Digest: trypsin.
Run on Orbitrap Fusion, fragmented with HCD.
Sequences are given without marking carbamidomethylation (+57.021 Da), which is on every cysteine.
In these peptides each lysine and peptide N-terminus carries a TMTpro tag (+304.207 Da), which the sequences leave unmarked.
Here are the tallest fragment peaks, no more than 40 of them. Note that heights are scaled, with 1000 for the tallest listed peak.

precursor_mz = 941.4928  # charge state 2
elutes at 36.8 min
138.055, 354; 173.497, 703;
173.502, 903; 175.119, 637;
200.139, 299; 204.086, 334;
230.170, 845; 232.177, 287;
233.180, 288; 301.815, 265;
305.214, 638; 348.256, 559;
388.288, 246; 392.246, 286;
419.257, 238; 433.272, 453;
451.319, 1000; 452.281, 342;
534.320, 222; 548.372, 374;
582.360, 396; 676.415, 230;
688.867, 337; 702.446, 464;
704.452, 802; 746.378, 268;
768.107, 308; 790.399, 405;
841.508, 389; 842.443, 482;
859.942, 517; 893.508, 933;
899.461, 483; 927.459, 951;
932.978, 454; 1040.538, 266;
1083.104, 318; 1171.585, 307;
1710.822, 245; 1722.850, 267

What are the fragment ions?
305.214 (tag ion); 433.272 (b1); 451.319 (y1); 534.320 (a2); 582.360 (y2); 790.399 (b4); 842.443 (y4); 899.461 (a5); 927.459 (b5); 932.978 (p-NH3^2); 1040.538 (b6); 1171.585 (b7)

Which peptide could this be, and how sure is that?
QENNHLMEMK 99%

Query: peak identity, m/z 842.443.
m/z 842.443 = y4; the last 4 residues (MEMK), charge 1+.